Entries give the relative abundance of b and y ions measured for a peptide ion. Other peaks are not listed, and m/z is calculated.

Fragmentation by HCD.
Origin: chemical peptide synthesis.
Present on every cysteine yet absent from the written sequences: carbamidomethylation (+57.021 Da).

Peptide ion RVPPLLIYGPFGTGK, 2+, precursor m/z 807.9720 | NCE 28
147.113	36	y1+
204.134	71	y2+
256.177	93	b2+
305.182	49	y3+
353.230	3	b3+
362.203	82	y4+
395.271	7	b7++
476.803	5	b8++
505.313	14	b9++
509.272	5	y5+
563.366	16	b5+
606.325	47	y6+
627.374	4	b11++
663.346	83	y7+
676.450	60	b6+
680.387	32	y13++
706.408	4	b13++
734.919	4	b14++
789.535	100	b7+
826.409	87	y8+
939.493	37	y9+
952.598	83	b8+
1009.619	83	b9+
1052.578	16	y10+
1253.740	44	b11+
1310.762	35	b12+
1359.767	61	y13+
1411.810	42	b13+
1468.831	18	b14+

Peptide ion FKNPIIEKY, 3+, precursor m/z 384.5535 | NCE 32
182.081	13	y1+
244.137	5	b4++
276.171	51	b2+
310.176	100	y2+
390.214	88	b3+
439.219	22	y3+
487.266	17	b4+
552.303	36	y4+
600.350	2	b5+
665.387	2	y5+

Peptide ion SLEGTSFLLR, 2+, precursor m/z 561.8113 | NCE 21
175.119	9	y1+
201.123	75	b2+
288.203	10	y2+
318.197	1	y5++
330.166	24	b3+
368.721	1	y6++
387.187	5	b4+
401.287	11	y3+
461.753	22	y8++
488.235	5	b5+
518.295	6	y9++
548.355	13	y4+
575.267	2	b6+
635.388	24	y5+
722.336	1	b7+
736.435	13	y6+
793.457	68	y7+
835.420	1	b8+
922.499	100	y8+
948.504	1	b9+

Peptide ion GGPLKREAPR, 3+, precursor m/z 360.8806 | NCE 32
115.050	7	b2+
175.119	12	y1+
272.172	5	y2+
314.680	5	y5++
343.209	6	y3+
378.727	46	y6++
435.269	100	y7++
472.251	7	y4+
483.796	50	y8++
512.307	3	y9++

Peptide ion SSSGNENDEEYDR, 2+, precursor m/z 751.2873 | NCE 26
175.071	21	b2+
175.119	24	y1+
262.103	3	b3+
290.146	36	y2+
319.125	5	b4+
433.168	13	b5+
453.209	54	y3+
535.207	2	y8++
562.210	17	b6+
582.252	43	y4+
592.229	12	y9++
620.739	13	y10++
664.255	100	y11++
676.253	6	b7+
707.771	16	y12++
711.294	40	y5+
791.280	6	b8+
826.321	43	y6+
920.323	3	b9+
940.364	83	y7+
1049.365	4	b10+
1069.407	42	y8+
1183.450	20	y9+
1212.429	2	b11+
1240.471	28	y10+
1327.503	17	y11+

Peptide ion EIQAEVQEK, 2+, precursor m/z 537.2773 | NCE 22
147.113	9	y1+
243.134	32	b2+
276.155	15	y2+
316.666	1	y5++
352.185	1	y6++
371.193	16	b3+
404.214	40	y3+
416.214	84	y7++
442.230	4	b4+
472.756	7	y8++
503.282	56	y4+
571.272	4	b5+
632.325	53	y5+
670.341	2	b6+
703.362	100	y6+
798.399	1	b7+
831.421	51	y7+
927.442	1	b8+
944.505	1	y8+

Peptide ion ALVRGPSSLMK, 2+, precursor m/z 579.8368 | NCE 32
147.113	100	y1+
185.128	12	b2+
278.153	46	y2+
384.722	4	b8++
440.298	6	b4+
478.269	5	y4+
487.776	5	y9++
544.318	4	y10++
565.301	4	y5+
662.354	5	y6+
681.404	6	b7+
719.376	12	y7+
768.436	45	b8+
875.477	6	y8+
881.520	86	b9+
1012.561	64	b10+

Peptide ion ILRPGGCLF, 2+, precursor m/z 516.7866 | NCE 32
166.086	100	y1+
227.175	4	b2+
279.170	8	y2+
377.705	15	b7++
383.277	17	b3+
403.703	1	y7++
434.247	4	b8++
594.372	7	b6+
650.297	14	y6+
754.403	57	b7+
806.398	16	y7+
867.487	21	b8+
919.482	7	y8+

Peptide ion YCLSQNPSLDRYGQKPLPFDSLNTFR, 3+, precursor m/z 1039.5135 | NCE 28
175.119	8	y1+
324.101	76	b2+
437.185	27	b3+
524.217	14	b4+
537.278	3	y4+
548.775	23	y9++
650.362	3	y5+
652.276	11	b5+
653.843	8	y11++
717.891	16	y12++
737.394	45	y6+
766.319	27	b6+
841.883	7	b14++
852.421	7	y7+
905.931	35	b15++
954.457	6	b16++
970.013	35	y16++
999.489	6	y8+
1010.999	31	b17++
1027.526	11	y17++
1096.542	85	y9+
1127.584	8	y19++
1176.111	100	y20++
1178.515	4	b10+
1190.573	16	b20++
1209.626	11	y10+
1233.132	51	y21++
1297.161	15	y22++
1306.679	99	y11+
1334.616	4	b11+
1340.677	41	y23++
1397.220	38	y24++
1682.759	7	b14+
1810.854	7	b15+